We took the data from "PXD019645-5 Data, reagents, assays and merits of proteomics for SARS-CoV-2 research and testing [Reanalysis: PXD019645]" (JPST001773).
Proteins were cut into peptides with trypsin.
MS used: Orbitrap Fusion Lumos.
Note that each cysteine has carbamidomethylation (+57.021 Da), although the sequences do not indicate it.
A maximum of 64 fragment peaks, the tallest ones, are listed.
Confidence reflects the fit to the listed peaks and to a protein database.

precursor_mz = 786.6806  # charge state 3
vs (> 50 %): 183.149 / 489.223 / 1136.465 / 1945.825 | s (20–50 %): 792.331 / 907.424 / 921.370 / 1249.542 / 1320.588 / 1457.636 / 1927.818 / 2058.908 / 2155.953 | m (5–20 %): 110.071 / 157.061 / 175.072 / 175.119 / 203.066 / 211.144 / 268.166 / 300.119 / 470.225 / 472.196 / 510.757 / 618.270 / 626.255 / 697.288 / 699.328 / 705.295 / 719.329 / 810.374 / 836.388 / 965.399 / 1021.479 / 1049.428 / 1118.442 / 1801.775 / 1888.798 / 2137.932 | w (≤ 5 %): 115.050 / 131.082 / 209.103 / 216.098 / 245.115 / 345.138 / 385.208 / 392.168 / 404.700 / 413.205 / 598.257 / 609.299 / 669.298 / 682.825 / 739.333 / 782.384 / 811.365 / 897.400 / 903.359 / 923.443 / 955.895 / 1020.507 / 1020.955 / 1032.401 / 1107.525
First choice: SDPLGSTQDHALSQESSEPGCR
Match probability: 0.99
Mods: only the fixed ones
Calculated monoisotopic mass: 2357.0190 Da
Explained intensity: 81%
Bonds covered: 17 of 21
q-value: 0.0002
Measured neutral mass: 2357.020 Da
Labelled peaks:
1945.825 → y18
489.223 → y4
1136.465 → y10
183.149 → internal PL-CO
792.331 → y7
2058.908 → y19
1249.542 → y11
1457.636 → y13
921.370 → y8
1320.588 → y12
1927.818 → y18-H2O
2155.953 → y20
705.295 → y6
300.119 → b3
1049.428 → y9
211.144 → internal PL
472.196 → y4-NH3
1888.798 → y17
1801.775 → y16
203.066 → b2
618.270 → y5
175.072 → a2
1118.442 → y10-H2O
2137.932 → y20-H2O
110.071 → H immonium
268.166 → internal PLG
175.119 → y1
719.329 → b14++
470.225 → b5
1032.401 → y9-NH3
245.115 → y4++
1020.955 → y19-H2O++
385.208 → a4
216.098 → internal SQ
345.138 → internal TQD
392.168 → y3
209.103 → internal HA
903.359 → y8-H2O
413.205 → b4